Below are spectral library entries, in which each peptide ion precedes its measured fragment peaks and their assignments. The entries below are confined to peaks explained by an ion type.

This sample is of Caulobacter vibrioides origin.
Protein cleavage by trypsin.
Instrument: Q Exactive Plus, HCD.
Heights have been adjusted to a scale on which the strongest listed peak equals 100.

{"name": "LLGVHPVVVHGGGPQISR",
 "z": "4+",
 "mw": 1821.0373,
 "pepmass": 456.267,
 "masses": [175.120, 199.180, 294.156, 296.197, 375.235, 391.207, 480.598, 532.320, 553.806, 570.320, 600.350, 651.867, 657.356, 714.384, 771.410, 908.470],
 "heights": [21, 68, 36, 39, 15, 19, 16, 9, 9, 15, 13, 50, 9, 21, 100, 38],
 "ann": ["y1+", "a2+", "internal GVH", "internal PVV", "y3+", "internal GVHP", "y14+++", "internal PVVVH", "y11++", "y17+++", "y5+", "y13++", "y6+", "y7+", "y8+", "y9+"]}
ID confidence: firm, 99%

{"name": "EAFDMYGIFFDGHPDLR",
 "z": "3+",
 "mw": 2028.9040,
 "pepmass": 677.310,
 "masses": [173.092, 183.076, 201.087, 263.103, 288.203, 330.143, 347.685, 445.170, 500.281, 552.264, 637.324, 694.365, 718.847, 809.392, 956.453, 1103.525, 1273.645],
 "heights": [38, 9, 26, 28, 100, 9, 9, 53, 41, 24, 10, 43, 8, 33, 42, 34, 8],
 "ann": ["a2+", "b2-H2O+", "b2+", "internal FD", "y2+", "b3-H2O+", "y6++", "b4-H2O+", "y4+", "y9++", "y11++", "y6+", "y12++", "y7+", "y8+", "y9+", "y11+"]}
ID confidence: firm, 99%